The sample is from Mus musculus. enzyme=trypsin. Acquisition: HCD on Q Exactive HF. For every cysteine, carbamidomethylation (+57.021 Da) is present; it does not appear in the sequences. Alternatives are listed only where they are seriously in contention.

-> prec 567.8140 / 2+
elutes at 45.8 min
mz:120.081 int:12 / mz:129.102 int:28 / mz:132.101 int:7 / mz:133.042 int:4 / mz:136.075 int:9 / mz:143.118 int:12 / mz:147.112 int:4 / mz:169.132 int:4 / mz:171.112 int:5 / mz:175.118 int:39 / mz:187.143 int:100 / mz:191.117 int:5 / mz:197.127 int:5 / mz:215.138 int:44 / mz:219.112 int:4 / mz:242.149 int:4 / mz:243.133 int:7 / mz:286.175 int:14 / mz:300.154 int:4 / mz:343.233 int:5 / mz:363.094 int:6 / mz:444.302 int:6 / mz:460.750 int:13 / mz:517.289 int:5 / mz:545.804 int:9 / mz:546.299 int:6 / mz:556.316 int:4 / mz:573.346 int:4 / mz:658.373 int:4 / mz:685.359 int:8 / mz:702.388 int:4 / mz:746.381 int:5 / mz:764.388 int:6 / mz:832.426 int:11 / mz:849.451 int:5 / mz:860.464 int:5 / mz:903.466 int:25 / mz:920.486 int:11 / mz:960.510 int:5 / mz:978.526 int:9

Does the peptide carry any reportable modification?
None.

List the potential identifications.
TLAFEELRR (confidence 0.99)

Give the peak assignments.
120.081,imm(F)
175.118,y1
187.143,a2
191.117,int. AF-CO
197.127,b2-H2O
215.138,b2
219.112,int. AF
243.133,int. EL
286.175,b3
444.302,y3
460.750,y7++
517.289,y8++
556.316,y4-NH3
573.346,y4
685.359,y5-NH3
702.388,y5
832.426,y6-NH3
849.451,y6
903.466,y7-NH3
920.486,y7
960.510,b8

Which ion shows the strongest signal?
m/z 187.143 represents a2, namely the first 2 residues (TL), charge 1+, minus CO.

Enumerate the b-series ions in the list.
b2, b3 and b8.